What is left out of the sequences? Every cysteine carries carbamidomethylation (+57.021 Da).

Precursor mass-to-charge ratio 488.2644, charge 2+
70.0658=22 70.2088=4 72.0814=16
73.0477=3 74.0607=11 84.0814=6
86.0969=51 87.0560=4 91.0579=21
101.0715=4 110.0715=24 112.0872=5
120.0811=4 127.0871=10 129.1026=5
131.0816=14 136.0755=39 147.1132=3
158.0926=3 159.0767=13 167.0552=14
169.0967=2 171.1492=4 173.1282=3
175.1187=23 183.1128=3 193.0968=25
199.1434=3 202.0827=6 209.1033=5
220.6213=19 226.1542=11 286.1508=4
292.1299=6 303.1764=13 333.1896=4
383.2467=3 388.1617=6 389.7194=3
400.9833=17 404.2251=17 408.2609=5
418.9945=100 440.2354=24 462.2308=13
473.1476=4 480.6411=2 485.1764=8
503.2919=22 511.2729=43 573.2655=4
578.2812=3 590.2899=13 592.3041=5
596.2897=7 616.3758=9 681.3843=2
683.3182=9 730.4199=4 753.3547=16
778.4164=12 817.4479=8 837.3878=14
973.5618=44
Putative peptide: SASNLVTQR, 99%
PTMs: none; From protein: Lipoxygenase LoxA (loxA, Q9I4G8); Residues: 195-203; Observed mass: 974.514 Da
Matched peaks: 175.12 = y1, 303.18 = y2, 404.23 = y3, 503.29 = y4, 616.38 = y5, 730.42 = y6, 817.45 = y7, 159.08 = b2, 158.09 = y1-NH3, 286.15 = y2-NH3, 131.08 = a2, 72.08 = imm. V, 74.06 = imm. T, 86.10 = imm. L/I, 87.06 = imm. N, 101.07 = imm. Q, 112.09 = imm. R-NH3

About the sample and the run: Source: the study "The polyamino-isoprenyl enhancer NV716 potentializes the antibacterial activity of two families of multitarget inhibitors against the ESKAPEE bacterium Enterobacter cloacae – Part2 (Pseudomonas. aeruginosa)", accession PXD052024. Source organism: Pseudomonas aeruginosa BWHPSA046. Lysate (1 mg/mL) incubated with CyC32yne 200 µM or DMSO overnight; click reaction with desthiobiotin-PEG3-azide; acetone precipitation; streptavidin enrichment; in-gel trypsin digestion; nanoLC-MS/MS on Q Exactive Plus (HCD). Experimental condition: strain: PAO1; material: total cell lysate; extract: streptavidin enrichment of desthiobiotin-clicked proteins. Enzyme: trypsin. These spectra were measured on Q Exactive Plus. Charge deconvolution was applied to those fragments whose charge was readable.